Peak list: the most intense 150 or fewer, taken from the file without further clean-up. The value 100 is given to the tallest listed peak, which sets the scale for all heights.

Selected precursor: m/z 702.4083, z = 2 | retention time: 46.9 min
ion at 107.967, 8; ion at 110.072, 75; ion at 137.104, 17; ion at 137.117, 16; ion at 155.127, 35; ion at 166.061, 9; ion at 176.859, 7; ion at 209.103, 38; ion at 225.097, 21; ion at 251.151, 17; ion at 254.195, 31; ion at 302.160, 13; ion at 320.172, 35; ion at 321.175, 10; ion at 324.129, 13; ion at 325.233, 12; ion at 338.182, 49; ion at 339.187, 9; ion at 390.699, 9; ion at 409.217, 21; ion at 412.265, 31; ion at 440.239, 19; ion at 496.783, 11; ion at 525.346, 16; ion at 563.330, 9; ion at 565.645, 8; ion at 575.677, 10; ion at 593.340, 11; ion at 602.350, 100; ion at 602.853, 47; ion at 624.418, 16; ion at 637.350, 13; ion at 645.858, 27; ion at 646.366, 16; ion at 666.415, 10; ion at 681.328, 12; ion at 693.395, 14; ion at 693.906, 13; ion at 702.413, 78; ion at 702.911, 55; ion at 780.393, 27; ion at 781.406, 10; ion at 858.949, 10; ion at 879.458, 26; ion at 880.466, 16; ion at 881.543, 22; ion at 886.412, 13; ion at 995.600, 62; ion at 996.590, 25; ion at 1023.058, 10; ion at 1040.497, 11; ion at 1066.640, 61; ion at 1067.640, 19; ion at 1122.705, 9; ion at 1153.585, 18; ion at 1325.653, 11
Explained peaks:
110.072	imm H
137.117	y1-H2O
155.127	y1
209.103	internal-HA
225.097	internal-SH
254.195	y2
320.172	b3-H2O
321.175	b3-H2O+i
325.233	y3
338.182	b3
339.187	b3+i
390.699	b8^2
409.217	b4
412.265	y4
440.239	b9^2
496.783	b10^2
525.346	y5
593.340	y12-H2O^2
602.350	y12^2
602.853	y12^2+i
624.418	y6
637.350	y13-NH3^2
645.858	y13^2
646.366	y13^2+i
681.328	b7
693.395	precursor-H2O^2
693.906	precursor-NH3^2
780.393	b8
879.458	b9
880.466	b9+i
881.543	y9
995.600	y10
1066.640	y11
1067.640	y11+i
Likeliest peptide: LSHANSAVVLSAVK[+8.0142] 99%
Mods: a heavy SILAC label on K14
Molecular formula: C55[13C]6H106N16[15N]2O19
Calculated mass: 1402.8024 Da
Mass error: -0.2 ppm
Explained intensity: 72%
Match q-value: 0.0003
Neutral mass: 1402.802 Da

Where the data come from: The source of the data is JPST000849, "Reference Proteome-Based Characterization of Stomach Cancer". The sample originates from Homo sapiens. Experimental condition: strain: SNU-1; material: cells; health: stomach cancer; fraction: fraction 7. For digestion, trypsin was used. Fragmentation: HCD; instrument: Q Exactive.